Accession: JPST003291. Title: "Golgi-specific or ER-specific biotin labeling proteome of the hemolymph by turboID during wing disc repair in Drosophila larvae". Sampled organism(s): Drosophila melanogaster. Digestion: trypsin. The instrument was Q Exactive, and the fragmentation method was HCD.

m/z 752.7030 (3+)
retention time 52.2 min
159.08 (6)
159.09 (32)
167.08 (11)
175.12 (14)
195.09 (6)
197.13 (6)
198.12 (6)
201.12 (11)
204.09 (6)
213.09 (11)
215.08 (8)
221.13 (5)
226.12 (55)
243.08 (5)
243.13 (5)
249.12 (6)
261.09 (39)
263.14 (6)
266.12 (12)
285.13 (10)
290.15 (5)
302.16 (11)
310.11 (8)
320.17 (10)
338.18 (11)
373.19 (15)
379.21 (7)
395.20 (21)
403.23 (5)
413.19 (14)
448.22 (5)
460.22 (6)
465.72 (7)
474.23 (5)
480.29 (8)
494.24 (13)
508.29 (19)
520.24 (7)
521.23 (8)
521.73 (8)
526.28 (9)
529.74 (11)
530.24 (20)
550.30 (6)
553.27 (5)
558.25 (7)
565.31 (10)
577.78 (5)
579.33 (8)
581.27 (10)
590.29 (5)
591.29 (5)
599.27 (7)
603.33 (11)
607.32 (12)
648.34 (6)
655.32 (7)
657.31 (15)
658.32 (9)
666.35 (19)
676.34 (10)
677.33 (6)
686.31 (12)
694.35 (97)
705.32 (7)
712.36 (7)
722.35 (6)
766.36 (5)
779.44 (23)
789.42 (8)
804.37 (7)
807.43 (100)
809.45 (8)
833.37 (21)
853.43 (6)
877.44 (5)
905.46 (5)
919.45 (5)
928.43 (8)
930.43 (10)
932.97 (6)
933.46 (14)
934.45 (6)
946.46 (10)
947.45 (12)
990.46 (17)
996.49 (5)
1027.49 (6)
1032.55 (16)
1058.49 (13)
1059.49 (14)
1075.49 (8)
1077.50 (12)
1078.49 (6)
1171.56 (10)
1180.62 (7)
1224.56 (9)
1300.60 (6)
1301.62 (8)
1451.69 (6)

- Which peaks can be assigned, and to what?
  520.24 y4 | 657.31 y5 | 804.37 y6 | 990.46 y7 | 1077.50 y8 | 1224.56 y9 | 201.12 b2 | 338.18 b3 | 395.20 b4 | 508.29 b5 | 565.31 b6 | 694.35 b7 | 807.43 b8 | 1032.55 b10 | 932.97 b16++ | 261.09 y2-H2O | 1059.49 y8-H2O | 530.24 y8-H2O++ | 320.17 b3-H2O | 676.34 b7-H2O | 789.42 b8-H2O | 480.29 a5 | 666.35 a7 | 779.44 a8 | 195.09 int. HG | 198.12 int. PQ-CO | 226.12 int. PQ | 243.13 int. EI | 266.12 int. HQ | 285.13 int. FH | 373.19 int. PQF | 379.21 int. HQI | 413.19 int. FHQ | 526.28 int. FHQI | 558.25 int. SWFH | 159.09 immonium W

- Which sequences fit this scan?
  LSHGLGEIPQFSWFHQIEM
Chance of being right: 99%

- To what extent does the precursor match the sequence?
  The calculated m/z is 752.7017, so the error is +1.7 ppm.

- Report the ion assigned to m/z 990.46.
  The ion at m/z 990.46 is y7, corresponding to the last 7 residues (WFHQIEM), charge 1+.

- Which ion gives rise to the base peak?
  The signal at m/z 807.43 corresponds to b8, namely the first 8 residues (LSHGLGEI), charge 1+.

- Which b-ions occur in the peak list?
  b2, b3, b4, b5, b6, b7, b8, b10 and b16.